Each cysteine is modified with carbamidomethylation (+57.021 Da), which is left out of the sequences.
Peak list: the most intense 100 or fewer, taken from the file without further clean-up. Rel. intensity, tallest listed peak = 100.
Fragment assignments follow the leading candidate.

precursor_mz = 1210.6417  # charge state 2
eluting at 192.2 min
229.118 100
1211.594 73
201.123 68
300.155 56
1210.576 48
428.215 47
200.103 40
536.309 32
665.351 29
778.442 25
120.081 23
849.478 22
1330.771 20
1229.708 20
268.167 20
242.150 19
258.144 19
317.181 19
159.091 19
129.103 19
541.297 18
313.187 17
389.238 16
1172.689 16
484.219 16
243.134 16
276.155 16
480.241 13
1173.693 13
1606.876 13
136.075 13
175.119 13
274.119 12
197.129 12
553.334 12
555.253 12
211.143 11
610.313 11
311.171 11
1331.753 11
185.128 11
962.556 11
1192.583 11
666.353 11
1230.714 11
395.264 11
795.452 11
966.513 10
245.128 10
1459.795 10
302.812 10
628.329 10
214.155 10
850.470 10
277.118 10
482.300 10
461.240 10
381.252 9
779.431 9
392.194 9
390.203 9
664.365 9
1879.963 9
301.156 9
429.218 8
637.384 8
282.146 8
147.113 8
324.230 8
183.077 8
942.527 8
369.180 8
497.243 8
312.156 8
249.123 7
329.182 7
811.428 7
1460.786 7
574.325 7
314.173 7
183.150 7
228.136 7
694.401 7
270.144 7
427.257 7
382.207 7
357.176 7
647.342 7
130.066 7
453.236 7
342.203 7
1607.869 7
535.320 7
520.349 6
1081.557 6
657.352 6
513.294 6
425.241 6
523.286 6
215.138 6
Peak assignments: y1 (147.11), y2 (276.16), y3 (389.24), y4 (536.31), y5 (665.35), y6 (778.44), y7 (849.48), y8 (962.56), y10 (1172.69), y11 (1229.71), y12 (1330.77), y13 (1459.80), y14 (1606.88), y16 (1879.96), b2 (229.12), b3 (300.16), b4 (428.22), b5 (541.30), b6 (628.33), y1-H2O (129.10), y2-H2O (258.14), y5-H2O (647.34), b3-H2O (282.15), b5-H2O (523.29), b6-H2O (610.31), a2 (201.12), PL-CO internal (183.15), LA internal (185.13), AQ internal (200.10), PL internal (211.14), QL-CO internal (214.16), IE-CO internal (215.14), QL internal (242.15), IE internal (243.13), FE-CO internal (249.12), GPL internal (268.17), SW internal (274.12), FE internal (277.12), QLS-H2O internal (311.17), LAQ internal (313.19), AIE internal (314.17), PLL internal (324.23), QLS internal (329.18), GPLL internal (381.25), IEF internal (390.20), PLLA internal (395.26), LAIE internal (427.26), AIEF internal (461.24), imm(F) (120.08), imm(W) (159.09), b3 iso1 (301.16), b4 iso1 (429.22), y5 iso1 (666.35), y10 iso1 (1173.69), y11 iso1 (1230.71), y14 iso1 (1607.87)
Candidate sequences:
1. DLAQLSWFETGPLLAIEFLEK, probability 0.99
Modifications: none
Chemical formula: C115H174N24O33
Theoretical neutral mass: 2419.2675 Da
Error: +0.6 ppm
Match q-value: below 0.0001
Source protein: Phage-related protein (PMI3496, B4F2R2)
Protein positions: 228-248
Taxon: Proteus mirabilis
Order not fixed by the main ion series: D1-L2, P12-L13

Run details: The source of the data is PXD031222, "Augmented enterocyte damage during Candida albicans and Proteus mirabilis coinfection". The study covers Candida albicans and Proteus mirabilis HI4320. Conditions of this sample: strain: HI4320; medium: KBM cell culture medium; treatment: none (unconditioned medium); time: 5 h. The proteins had been digested by trypsin. These spectra were measured on Q Exactive HF.